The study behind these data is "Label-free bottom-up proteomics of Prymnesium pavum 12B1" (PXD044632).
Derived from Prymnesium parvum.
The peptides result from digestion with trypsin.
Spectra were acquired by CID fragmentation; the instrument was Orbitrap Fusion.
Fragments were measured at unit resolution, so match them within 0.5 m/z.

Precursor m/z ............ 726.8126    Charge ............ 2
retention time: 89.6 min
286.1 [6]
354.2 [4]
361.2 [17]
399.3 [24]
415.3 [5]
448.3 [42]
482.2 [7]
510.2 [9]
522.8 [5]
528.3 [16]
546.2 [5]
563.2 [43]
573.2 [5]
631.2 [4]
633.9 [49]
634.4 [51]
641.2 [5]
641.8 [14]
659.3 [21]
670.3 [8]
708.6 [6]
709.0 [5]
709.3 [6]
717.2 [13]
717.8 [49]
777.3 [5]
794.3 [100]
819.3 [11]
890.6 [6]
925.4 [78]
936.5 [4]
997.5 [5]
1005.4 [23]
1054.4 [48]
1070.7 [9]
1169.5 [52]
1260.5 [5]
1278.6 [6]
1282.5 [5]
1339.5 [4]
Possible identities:
- LGLDEMC[Carbamidomethyl]ADSWR	0.99
Mods: carbamidomethylation on C7
Chemical formula: C60H93N17O21S2
Theoretical neutral mass: 1451.6173 Da
Matched intensity: 83%
Cleavages seen: 11 of 11
Protein: UDP-glucose 4-epimerase (AB1Y20_008199, A0AB34IWI2)
Protein's organism: Prymnesium parvum
Observed mass: 1451.611 Da
Order not fixed by the main ion series: none
What each peak is: y6 794.3 | y7 925.4 | y9 1169.5 | y5 634.4 | precursor-H2O^2 717.8 | y8 1054.4 | y4 563.2 | y3 448.3 | b4 399.3 | b9 1005.4 | b6 659.3 | y2 361.2 | b5 528.3 | y10^2 641.8 | b7 819.3 | b5-H2O 510.2 | y11^2 670.3 | b8 890.6 | b11 1278.6 | y4-NH3 546.2 | b11-H2O 1260.5 | y10 1282.5 | y6-NH3 777.3 | a6 631.2 | y11 1339.5